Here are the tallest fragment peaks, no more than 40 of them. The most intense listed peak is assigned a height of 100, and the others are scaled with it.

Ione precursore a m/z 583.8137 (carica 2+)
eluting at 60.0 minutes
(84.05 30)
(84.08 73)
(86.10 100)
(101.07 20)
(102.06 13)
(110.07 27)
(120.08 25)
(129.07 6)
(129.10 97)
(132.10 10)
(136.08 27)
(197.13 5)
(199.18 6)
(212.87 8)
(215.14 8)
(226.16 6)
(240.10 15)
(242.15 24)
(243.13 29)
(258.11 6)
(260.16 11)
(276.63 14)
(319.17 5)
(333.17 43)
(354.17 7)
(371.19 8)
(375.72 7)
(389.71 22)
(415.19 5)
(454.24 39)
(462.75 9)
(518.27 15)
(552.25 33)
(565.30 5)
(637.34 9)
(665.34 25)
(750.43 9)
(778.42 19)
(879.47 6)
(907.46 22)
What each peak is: 132.10 y1 +L, 260.16 y2 +Q, 415.19 b3 +REE, 552.25 b4 +H, 276.63 b4^2, 665.34 b5 +L, 333.17 b5^2, 778.42 b6 +L, 389.71 b6^2, 907.46 b7 +E, 454.24 b7^2, 518.27 b8^2 +Q, 242.15 y2-H2O, 243.13 y2-NH3, 371.19 y3-H2O, 637.34 a5, 750.43 a6, 879.47 a7, 240.10 internal EQ-H2O, 258.11 internal EQ, 84.05 E-H2O immonium, 86.10 L/I immonium, 101.07 Q immonium, 102.06 E immonium, 110.07 H immonium
Sequence: REEHLLEQL
ID confidence: 0.99
Molecular formula: C50H83N15O17
Mass error: +3.2 ppm
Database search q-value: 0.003
From protein: Tripartite motif-containing protein 26 (TRIM26, Q12899)
Organism: Homo sapiens
Measured neutral mass: 1165.613 Da
Order not fixed by the main ion series: R1-E3

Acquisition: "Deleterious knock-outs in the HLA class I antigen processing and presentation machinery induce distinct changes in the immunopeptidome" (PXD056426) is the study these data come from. The biological source of the sample is Homo sapiens. Was there a digestion step? No, the peptides were measured without protease treatment. Fragmentation: HCD; instrument: Q Exactive HF.